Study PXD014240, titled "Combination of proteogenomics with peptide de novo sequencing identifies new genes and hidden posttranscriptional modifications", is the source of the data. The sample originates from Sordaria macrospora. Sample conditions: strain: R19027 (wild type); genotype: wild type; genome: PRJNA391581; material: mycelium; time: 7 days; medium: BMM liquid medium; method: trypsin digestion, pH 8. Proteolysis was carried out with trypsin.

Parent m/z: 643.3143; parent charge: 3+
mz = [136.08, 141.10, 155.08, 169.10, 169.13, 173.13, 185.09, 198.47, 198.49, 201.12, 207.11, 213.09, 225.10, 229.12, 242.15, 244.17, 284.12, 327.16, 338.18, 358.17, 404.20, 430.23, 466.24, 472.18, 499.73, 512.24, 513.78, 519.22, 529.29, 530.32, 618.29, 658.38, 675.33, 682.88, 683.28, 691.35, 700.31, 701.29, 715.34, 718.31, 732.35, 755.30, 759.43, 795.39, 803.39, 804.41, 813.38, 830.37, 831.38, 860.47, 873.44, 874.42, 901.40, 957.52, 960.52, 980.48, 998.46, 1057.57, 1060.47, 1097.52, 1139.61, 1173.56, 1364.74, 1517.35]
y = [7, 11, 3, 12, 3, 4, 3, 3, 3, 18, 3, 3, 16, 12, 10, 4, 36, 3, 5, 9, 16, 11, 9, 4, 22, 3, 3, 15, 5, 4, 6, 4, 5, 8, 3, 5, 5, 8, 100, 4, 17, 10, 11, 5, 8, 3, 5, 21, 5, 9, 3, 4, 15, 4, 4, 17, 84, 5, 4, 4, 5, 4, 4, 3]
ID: GAIMNSGSIVPADPVDC(+57.02)PK (99%)
Chemical formula: C81H134N22O28S2 | Calculated monoisotopic mass: 1926.9179 Da | Error: +1.6 ppm | Bond coverage: 11 of 18 | Protein: Carboxylic ester hydrolase (SMACR_05717, A0A8S8ZU46) | Location: 269-287 | Taxon: Sordaria macrospora | Precursor neutral mass: 1926.921 Da
Peak labels:
y2 244.17
y3 404.20
y4 519.22
y5 618.29
y6 715.34
y6++ 358.17
y7 830.37
y8 901.40
y9 998.46
y9++ 499.73
y10 1097.52
b3 242.15
b8 718.31
b8-H2O 700.31
b8-NH3 701.29
b9-H2O 813.38
int. PA-CO 141.10
int. PA 169.10
int. SI-CO 173.13
int. DP-CO 185.09
int. SI 201.12
int. DP 213.09
int. PAD 284.12
int. PVDC(+57.02) 472.18